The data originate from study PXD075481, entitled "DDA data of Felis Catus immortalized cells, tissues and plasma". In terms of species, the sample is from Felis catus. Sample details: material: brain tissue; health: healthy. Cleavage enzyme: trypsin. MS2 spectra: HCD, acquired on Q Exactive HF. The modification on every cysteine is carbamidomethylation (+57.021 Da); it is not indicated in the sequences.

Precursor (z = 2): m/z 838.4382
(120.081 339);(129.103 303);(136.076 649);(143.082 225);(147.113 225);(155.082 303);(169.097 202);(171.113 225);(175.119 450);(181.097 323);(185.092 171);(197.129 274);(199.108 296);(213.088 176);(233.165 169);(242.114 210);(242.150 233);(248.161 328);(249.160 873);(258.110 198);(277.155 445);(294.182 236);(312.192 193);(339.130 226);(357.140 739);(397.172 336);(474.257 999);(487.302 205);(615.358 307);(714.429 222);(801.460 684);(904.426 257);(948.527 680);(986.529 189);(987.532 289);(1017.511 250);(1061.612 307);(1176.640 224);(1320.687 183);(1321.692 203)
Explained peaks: [(147.113, "y1"), (248.161, "y2"), (474.257, "y4"), (904.426, "y8"), (1017.511, "y9"), (277.155, "b2"), (129.103, "y1-18"), (249.160, "a2"), (294.182, "PTI-18 internal"), (312.192, "PTI internal"), (136.076, "imm. Y")]
Matches:
#1 YIAPTILTDVDPETK [0.90]
Calculated monoisotopic mass: 1674.8716 Da
Mass error: -5.8 ppm
Bonds covered: 6 of 14
Residues whose order the peaks leave open: Y1-I2, A3-I6, T8-D11, P12-E13
Further peaks fit a co-eluting peptide: AADPGSDLFSVQALQR/2 at m/z 837.93, with b2 143.082, y1 175.119, b3 258.110, y4 487.302, y5 615.358, y6 714.429, y7 801.460, y8 948.527, y9 1061.612, y10 1176.640, y12 1320.687